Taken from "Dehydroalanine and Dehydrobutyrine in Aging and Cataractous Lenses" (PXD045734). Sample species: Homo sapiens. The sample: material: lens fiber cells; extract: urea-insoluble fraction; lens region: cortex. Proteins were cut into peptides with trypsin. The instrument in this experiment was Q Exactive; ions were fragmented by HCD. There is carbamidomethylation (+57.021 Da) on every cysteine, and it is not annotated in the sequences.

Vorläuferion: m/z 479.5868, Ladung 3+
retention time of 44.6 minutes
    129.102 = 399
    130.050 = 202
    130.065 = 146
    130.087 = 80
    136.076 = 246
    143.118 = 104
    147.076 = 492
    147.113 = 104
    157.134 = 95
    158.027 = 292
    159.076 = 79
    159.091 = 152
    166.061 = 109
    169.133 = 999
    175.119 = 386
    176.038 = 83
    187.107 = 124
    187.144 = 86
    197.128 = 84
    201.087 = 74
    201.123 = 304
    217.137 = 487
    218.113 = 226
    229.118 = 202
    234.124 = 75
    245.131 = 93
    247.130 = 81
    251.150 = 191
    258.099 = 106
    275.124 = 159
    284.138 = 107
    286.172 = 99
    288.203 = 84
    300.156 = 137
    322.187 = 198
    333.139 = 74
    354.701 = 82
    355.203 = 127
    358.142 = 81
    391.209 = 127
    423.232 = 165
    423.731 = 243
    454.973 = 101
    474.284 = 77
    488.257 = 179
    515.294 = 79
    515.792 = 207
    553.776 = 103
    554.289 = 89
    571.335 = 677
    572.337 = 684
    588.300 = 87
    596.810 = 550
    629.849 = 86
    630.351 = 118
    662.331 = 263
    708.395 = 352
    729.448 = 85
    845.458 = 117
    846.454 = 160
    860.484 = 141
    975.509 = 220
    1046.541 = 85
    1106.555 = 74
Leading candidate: LMSFRPIKMDAQ 0.99
Theoretical neutral mass: 1435.7316 Da
Matched intensity: 23%
Source protein: Beta-crystallin B1 (CRYBB1, P53674)
Organism: Homo sapiens
Observed mass: 1435.739 Da
Cleavage: one end was not made by the enzyme
Order not shown by the fragments: S3-M9
Assigned peaks:
    129.102 = 399 (unknown)
    130.050 = 202 (y1-NH3)
    130.065 = 146 (unknown)
    130.087 = 80 (unknown)
    136.076 = 246 (unknown)
    143.118 = 104 (unknown)
    147.076 = 492 (y1)
    147.113 = 104 (unknown)
    157.134 = 95 (unknown)
    158.027 = 292 (unknown)
    159.076 = 79 (unknown)
    159.091 = 152 (unknown)
    166.061 = 109 (unknown)
    169.133 = 999 (unknown)
    175.119 = 386 (unknown)
    176.038 = 83 (unknown)
    187.107 = 124 (unknown)
    187.144 = 86 (unknown)
    197.128 = 84 (unknown)
    201.087 = 74 (y2-NH3)
    201.123 = 304 (unknown)
    217.137 = 487 (a2)
    218.113 = 226 (y2)
    229.118 = 202 (unknown)
    234.124 = 75 (unknown)
    245.131 = 93 (b2)
    247.130 = 81 (unknown)
    251.150 = 191 (unknown)
    258.099 = 106 (unknown)
    275.124 = 159 (unknown)
    284.138 = 107 (unknown)
    286.172 = 99 (unknown)
    288.203 = 84 (unknown)
    300.156 = 137 (unknown)
    322.187 = 198 (unknown)
    333.139 = 74 (y3)
    354.701 = 82 (unknown)
    355.203 = 127 (unknown)
    358.142 = 81 (unknown)
    391.209 = 127 (int(SFR))
    423.232 = 165 (unknown)
    423.731 = 243 (unknown)
    454.973 = 101 (unknown)
    474.284 = 77 (unknown)
    488.257 = 179 (int(IKMD))
    515.294 = 79 (unknown)
    515.792 = 207 (unknown)
    553.776 = 103 (unknown)
    554.289 = 89 (unknown)
    571.335 = 677 (unknown)
    572.337 = 684 (unknown)
    588.300 = 87 (y10-NH3++)
    596.810 = 550 (y10++)
    629.849 = 86 (unknown)
    630.351 = 118 (unknown)
    662.331 = 263 (y11++)
    708.395 = 352 (unknown)
    729.448 = 85 (unknown)
    845.458 = 117 (unknown)
    846.454 = 160 (unknown)
    860.484 = 141 (unknown)
    975.509 = 220 (unknown)
    1046.541 = 85 (unknown)
    1106.555 = 74 (unknown)